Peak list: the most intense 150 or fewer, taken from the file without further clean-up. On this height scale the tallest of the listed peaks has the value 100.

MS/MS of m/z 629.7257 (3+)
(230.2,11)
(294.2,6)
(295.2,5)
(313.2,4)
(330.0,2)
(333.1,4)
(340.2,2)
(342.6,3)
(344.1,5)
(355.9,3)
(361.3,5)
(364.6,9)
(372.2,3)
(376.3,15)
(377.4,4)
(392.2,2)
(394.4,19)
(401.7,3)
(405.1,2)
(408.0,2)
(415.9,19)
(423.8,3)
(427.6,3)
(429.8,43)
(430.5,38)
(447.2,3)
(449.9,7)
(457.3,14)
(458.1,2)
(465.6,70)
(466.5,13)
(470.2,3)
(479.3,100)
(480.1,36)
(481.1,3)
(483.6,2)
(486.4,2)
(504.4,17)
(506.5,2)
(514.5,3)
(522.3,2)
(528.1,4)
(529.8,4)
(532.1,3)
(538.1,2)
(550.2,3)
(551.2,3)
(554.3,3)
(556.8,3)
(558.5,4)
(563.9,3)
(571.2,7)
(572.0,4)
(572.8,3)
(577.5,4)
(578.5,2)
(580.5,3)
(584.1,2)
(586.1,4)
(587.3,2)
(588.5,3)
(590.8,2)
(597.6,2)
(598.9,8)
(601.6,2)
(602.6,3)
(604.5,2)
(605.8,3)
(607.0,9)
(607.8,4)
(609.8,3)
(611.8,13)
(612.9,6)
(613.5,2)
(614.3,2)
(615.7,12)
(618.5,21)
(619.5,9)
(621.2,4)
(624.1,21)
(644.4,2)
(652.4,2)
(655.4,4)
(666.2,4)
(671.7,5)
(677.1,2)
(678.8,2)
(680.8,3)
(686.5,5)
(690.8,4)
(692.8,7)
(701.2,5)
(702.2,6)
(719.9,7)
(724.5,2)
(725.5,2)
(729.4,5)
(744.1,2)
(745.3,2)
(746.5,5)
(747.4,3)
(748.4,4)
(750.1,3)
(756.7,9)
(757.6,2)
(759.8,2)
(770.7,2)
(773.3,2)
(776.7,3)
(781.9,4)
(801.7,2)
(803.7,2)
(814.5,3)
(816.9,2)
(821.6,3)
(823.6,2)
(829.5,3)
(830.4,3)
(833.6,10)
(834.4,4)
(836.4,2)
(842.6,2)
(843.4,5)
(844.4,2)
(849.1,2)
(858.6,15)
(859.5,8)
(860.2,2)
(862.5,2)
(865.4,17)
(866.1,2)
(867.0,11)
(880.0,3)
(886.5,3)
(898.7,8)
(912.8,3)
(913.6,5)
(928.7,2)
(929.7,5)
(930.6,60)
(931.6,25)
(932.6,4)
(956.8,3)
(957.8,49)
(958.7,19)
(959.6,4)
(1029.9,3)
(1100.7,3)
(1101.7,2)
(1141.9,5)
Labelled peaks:
376.3	y1
504.4	y2
618.5	y3
746.5	y4
833.6	y5
930.6	y6
465.6	y6++
1100.7	y8
394.4	b3++
858.6	b4
429.8	b4++
957.8	b5
479.3	b5++
1141.9	b7
756.7	b10++
624.1	p-H2O+++
377.4	y1 M+1
619.5	y3 M+1
859.5	b4 M+1
931.6	y6 M+1
958.7	b5 M+1
1101.7	y8 M+1
Best hit: (+229.16)-K(+229.16)VTAVPSQNQK(+229.16)
Match confidence: 99%
Also possible: none in contention
Molecular formula: C75[13C]12H150N19[15N]3O23
Calculated monoisotopic mass: 1886.1558 Da
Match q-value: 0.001
Protein: Transmembrane protein 214 (Tmem214, Q8BM55)
Location: 94-104
Species: Mus musculus
Measured neutral mass: 1886.155 Da

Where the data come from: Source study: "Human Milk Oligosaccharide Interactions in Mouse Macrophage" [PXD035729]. The sample was sourced from Mus musculus. Conditions of this sample: strain: RAW 264.7; material: macrophage cells; extract: streptavidin enrichment of probe-crosslinked proteins. Enzymatic digestion was performed using trypsin. Fragmentation type: CID. Expect fragment mass errors of up to 0.5 m/z.